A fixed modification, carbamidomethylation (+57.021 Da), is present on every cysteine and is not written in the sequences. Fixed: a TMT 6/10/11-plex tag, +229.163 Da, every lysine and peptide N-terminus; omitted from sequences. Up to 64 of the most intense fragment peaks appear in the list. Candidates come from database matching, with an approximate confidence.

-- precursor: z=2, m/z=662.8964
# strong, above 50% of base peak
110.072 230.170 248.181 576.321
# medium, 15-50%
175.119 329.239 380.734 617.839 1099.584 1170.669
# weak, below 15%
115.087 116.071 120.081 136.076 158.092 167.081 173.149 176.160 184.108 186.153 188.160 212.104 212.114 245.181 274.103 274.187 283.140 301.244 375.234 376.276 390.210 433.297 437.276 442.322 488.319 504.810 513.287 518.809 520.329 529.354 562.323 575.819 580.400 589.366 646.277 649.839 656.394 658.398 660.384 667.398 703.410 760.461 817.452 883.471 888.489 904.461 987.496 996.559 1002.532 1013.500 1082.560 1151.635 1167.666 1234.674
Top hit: VISEFSGK (0.90)
Mods: only the fixed ones; Calculated mass: 1323.7804 Da; Precursor mass error: -1.6 ppm; Matched intensity: 21%; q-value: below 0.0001; Order taken from the database: none
Matched peaks:
230.17  tag ion
329.24  b1
301.24  a1
883.47  y6
996.56  y7
442.32  b2
376.28  y1
658.40  b4
667.40  y4
520.33  y3
120.08  immonium F
390.21  y5-NH3²⁺
433.30  y2
529.35  b3

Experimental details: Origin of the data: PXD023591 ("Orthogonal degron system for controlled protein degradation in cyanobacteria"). This one is from Synechococcus elongatus PCC 7942 = FACHB-805. The sample: strain: PCC 7942; method: TMT labelling, nanoLC-MS/MS Q Exactive HF-X, HCD DDA; mixed conditions: uninduced, 2 h induced, 4 h induced degron system (3 replicates each). The proteins had been digested by trypsin.